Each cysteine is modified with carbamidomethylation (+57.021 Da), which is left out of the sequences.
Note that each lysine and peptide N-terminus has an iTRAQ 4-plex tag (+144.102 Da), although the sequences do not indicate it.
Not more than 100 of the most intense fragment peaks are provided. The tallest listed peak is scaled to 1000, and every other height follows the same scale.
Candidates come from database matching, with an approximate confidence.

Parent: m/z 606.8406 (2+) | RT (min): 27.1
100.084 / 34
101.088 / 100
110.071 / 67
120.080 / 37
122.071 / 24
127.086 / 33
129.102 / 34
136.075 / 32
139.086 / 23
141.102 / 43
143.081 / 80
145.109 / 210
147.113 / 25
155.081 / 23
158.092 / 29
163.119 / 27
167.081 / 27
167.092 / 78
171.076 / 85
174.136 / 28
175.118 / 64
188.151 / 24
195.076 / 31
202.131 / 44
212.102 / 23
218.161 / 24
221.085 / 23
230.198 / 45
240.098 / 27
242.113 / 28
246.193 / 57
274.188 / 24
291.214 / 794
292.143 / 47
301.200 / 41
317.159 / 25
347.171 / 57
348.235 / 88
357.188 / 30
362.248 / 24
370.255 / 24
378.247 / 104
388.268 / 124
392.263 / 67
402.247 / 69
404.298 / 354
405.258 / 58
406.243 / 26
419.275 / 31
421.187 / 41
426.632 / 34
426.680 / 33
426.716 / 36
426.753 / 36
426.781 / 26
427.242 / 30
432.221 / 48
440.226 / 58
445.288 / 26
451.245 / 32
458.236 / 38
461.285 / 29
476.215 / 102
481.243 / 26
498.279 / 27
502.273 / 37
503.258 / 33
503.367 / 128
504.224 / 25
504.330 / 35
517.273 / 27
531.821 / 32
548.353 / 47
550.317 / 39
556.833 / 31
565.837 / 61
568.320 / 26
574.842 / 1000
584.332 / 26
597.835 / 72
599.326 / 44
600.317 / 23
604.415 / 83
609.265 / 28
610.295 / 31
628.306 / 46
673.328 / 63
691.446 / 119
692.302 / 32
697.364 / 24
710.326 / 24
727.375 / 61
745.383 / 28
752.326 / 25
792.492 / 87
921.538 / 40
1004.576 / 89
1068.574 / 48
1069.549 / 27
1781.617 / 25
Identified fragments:
145.109,whole tag
274.188,y1-NH3
291.214,y1
292.143,b1
357.188,b2-CH4SO
404.298,y2
421.187,b2
458.236,b3-CH4SO
503.367,y3
504.224,b3-H2O
574.842,precursor-CH4SO(2+)
597.835,precursor-H2O(2+)
604.415,y4
609.265,b4
691.446,y5
692.302,b5-H2O
745.383,b6-CH4SO
792.492,y6
921.538,y7
ID: M(ox)ETSTVLK
Estimated confidence: 0.99
Runners-up: none found
Elemental formula: C46[13C]6H93N11[15N]2O17S | Share of listed intensity explained: 48% | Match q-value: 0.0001 | Protein: Collagen alpha-1(XII) chain (COL12A1, Q99715) | Residues: 1435-1442 | Protein's organism: Homo sapiens | Precursor neutral mass: 1211.667 Da | Order not shown by the fragments: none

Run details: The biological material was derived from Homo sapiens. The sample: material: brain vessel tissue; groups in itraq mix: control and three intracranial aneurysm subgroups (pooled). The sample was digested using trypsin. Data were collected with HCD fragmentation on LTQ Orbitrap.